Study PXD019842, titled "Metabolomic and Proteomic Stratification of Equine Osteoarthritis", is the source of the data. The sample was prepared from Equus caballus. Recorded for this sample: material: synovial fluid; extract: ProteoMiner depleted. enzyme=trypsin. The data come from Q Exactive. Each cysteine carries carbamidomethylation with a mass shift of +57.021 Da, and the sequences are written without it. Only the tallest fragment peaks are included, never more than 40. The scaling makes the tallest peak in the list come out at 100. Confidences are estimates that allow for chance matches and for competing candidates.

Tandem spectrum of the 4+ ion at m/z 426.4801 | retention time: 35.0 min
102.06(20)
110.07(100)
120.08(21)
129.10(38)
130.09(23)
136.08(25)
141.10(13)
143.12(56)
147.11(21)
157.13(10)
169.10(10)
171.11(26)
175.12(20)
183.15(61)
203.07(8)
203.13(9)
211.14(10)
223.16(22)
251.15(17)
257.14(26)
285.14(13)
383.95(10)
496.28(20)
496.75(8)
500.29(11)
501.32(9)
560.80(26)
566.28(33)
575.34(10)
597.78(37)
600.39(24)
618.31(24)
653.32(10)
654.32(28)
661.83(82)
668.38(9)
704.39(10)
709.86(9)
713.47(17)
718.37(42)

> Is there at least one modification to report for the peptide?
No modifications to list.

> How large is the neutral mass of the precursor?
Evaluating 4 × (m/z − 1.00728) gives 1701.891 Da.

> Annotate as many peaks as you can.
147.11	y_1
496.28	y_8++
560.80	y_9++
618.31	y_10++
661.83	y_11++
718.37	y_12++
383.95	y_13++++
171.11	b_2
129.10	y_1-H2O
130.09	y_1-NH3
653.32	y_11-NH3++
709.86	y_12-NH3++
143.12	a_2
102.06	E immonium
120.08	F immonium

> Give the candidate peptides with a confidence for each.
VAPLSDEFREGARQK [almost certain]